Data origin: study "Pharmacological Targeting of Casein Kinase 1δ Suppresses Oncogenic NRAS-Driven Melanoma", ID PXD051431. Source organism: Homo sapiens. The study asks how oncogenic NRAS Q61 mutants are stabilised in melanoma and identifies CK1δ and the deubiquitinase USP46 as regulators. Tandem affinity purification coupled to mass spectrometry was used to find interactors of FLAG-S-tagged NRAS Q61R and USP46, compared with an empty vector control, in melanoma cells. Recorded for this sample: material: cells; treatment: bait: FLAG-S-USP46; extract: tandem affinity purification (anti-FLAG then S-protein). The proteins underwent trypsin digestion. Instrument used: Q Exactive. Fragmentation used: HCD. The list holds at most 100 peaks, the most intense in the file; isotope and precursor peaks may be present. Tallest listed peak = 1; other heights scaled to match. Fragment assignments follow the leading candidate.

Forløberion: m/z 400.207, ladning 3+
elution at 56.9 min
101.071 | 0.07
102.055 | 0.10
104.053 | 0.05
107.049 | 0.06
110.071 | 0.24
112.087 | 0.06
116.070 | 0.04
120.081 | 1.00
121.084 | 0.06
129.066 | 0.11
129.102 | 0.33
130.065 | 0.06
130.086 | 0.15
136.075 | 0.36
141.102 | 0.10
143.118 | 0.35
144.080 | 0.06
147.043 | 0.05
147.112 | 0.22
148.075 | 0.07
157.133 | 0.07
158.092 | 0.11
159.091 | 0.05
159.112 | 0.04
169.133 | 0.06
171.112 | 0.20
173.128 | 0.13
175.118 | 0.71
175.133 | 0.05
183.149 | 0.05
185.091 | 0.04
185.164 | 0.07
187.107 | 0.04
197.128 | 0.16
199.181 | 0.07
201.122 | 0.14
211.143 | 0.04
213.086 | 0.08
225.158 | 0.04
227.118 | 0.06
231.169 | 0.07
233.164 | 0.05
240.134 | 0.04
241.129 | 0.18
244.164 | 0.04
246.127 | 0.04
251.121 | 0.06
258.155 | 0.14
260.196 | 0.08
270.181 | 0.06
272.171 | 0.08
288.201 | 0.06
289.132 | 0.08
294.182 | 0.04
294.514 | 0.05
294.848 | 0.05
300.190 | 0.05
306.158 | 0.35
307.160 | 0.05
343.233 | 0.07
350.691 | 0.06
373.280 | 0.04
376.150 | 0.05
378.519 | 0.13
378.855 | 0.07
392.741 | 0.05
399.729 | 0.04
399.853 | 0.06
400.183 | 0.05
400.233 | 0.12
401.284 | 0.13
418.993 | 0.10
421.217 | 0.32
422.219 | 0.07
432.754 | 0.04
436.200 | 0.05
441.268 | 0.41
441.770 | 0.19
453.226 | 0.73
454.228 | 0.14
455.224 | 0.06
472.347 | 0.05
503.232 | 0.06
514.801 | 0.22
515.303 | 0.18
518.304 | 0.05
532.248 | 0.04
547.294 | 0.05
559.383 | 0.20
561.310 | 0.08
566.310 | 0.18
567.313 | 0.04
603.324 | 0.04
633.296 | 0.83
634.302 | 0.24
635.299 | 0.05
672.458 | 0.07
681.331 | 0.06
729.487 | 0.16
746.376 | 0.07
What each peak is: 120.081 (imm(F)), 633.296 (b5), 453.226 (y3), 175.118 (y1), 136.075 (imm(Y)), 306.158 (y2), 421.217 (b3), 634.302 (b5 M+1), 566.310 (y4), 241.129 (b2-NH3), 258.155 (b2), 454.228 (y3 M+1), 158.092 (y1-NH3), 213.086 (int. PD), 289.132 (y2-NH3), 422.219 (b3 M+1), 746.376 (b6), 227.118 (y3++), 121.084 (imm(F) M+1), 112.087 (imm(R-NH3)), 681.331 (y5), 436.200 (y3-NH3), 104.053 (imm(M)), 307.160 (y2 M+1), 376.150 (int. YPD), 567.313 (y4 M+1), 532.248 (int. RYPD), 185.091 (int. PD-CO)
Interpretation: TRYPDIFMR (confidence 99%)
Modified residues: none; Matched intensity: 47%; Bonds covered: 7 of 8; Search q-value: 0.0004; Neutral mass: 1197.599 Da